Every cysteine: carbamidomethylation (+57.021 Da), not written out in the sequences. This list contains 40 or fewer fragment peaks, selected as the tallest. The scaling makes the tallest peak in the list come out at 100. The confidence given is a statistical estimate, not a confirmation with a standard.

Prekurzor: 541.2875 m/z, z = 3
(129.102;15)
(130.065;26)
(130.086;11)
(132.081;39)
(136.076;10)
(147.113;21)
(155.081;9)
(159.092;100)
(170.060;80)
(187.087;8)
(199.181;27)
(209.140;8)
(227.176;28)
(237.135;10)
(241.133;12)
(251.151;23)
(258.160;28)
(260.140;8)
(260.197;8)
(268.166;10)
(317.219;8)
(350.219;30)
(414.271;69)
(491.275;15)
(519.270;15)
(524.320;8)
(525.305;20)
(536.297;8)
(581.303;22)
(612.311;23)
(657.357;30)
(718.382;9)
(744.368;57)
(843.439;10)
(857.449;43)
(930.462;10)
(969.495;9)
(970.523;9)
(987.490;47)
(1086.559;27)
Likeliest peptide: WVLHVGSWDQPGLK [0.99]
Mods: none
Elemental formula: C77H112N20O19
Bonds covered: 11 of 13
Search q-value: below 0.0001
Protein: Uncharacterized protein (LOC127375721, A0A8P4G7J1)
Residues the ladder does not order: V2-L3, D9-Q10
Peak assignments:
y1-18 129.102
y1-17 130.086
y1 147.113
int. PG 155.081
immonium W 159.092
int. HV-28 209.140
int. HV 237.135
int. LH 251.151
a2 258.160
y2 260.197
int. PGL 268.166
y3 317.219
int. VLH 350.219
y4 414.271
y5-17 525.305
b4 536.297
y11^2 612.311
y6 657.357
y13^2 718.382
y7 843.439
y8 930.462
y9 987.490
y10 1086.559

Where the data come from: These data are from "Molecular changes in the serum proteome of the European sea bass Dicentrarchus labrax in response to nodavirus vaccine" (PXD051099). The sample was sourced from Dicentrarchus labrax. Conditions of this sample: material: blood serum. The sample was digested using trypsin. Instrument = Orbitrap Exploris 480.